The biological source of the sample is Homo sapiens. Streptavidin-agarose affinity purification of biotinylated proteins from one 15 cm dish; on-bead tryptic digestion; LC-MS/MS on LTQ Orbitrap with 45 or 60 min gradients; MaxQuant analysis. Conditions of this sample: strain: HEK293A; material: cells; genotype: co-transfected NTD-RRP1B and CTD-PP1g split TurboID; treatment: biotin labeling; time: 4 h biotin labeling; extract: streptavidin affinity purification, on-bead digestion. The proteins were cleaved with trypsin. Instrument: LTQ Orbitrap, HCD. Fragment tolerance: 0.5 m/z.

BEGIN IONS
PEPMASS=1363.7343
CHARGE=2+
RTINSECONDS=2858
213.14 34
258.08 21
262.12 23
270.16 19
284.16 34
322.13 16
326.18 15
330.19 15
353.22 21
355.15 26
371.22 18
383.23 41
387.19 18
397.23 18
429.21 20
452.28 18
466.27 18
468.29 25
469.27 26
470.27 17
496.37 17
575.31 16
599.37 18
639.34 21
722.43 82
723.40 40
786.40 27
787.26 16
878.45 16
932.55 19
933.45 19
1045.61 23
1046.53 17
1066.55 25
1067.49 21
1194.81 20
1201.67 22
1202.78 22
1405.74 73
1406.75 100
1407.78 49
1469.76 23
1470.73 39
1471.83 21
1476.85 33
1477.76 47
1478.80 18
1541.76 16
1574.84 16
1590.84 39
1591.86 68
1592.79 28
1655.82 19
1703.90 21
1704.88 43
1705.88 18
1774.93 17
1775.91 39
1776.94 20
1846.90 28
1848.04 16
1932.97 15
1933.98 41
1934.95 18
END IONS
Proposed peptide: LVLGLSFSAALNAPIEKTDFGIFRM(ox)
Posterior probability: 90%
Monoisotopic mass: 2725.4513 Da
Precursor mass error: +1.0 ppm
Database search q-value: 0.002
From protein: Methylcrotonoyl-CoA carboxylase beta chain, mitochondrial (MCCC2, Q9HCC0)
Residues: 539-563
Organism: Homo sapiens
Assigned peaks: 383.23 -> b4 | 213.14 -> b2 | 786.40 -> y6 | 469.27 -> y3 | 468.29 -> a5 | 1469.76 -> y12 | 639.34 -> y5 | 452.28 -> y3-NH3 | 496.37 -> b5 | 322.13 -> y2 | 787.26 -> y6+i | 326.18 -> b3